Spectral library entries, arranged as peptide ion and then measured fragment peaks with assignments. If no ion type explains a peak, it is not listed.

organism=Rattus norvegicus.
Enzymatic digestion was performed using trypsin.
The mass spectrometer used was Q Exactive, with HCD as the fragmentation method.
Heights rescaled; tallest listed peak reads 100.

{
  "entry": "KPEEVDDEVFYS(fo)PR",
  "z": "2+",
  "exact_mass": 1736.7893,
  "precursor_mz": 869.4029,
  "Mz": [175.1201,226.1555,227.1029,255.1458,272.1721,337.1855,356.1466,387.1983,697.3279,796.4122,860.9047,925.4405,1040.4537,1155.4828,1254.5630,1383.5983,1512.6404,1609.6912,1610.7020],
  "int": [54,80,45,55,42,37,41,44,54,31,34,59,75,86,69,53,100,82,98],
  "ion": ["y1","b2","int. PE","y2-NH3","y2","b3-H2O","int. PEE","y3","y5","y6","parent-NH3 2+","y7","y8","y9","y10","y11","y12","y13","y13 isotope"]
}
How sure: 0.90

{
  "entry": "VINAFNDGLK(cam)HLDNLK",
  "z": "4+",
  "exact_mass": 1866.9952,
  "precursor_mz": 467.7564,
  "Mz": [147.1127,185.1651,213.1597,260.1974,327.2030,333.1559,374.2401,489.2681,547.8202,602.3549,605.3334,662.3540,735.8892,736.3896,739.4091,924.5255],
  "int": [47,100,25,14,11,10,16,11,12,17,8,19,14,14,29,11],
  "ion": ["y1","a2","b2","y2","b3","int. NAF","y3","y4","y9 2+","y5","y10 2+","y11 2+","y12 2+","y12 2+ isotope","y6","y7"]
}
How sure: 0.85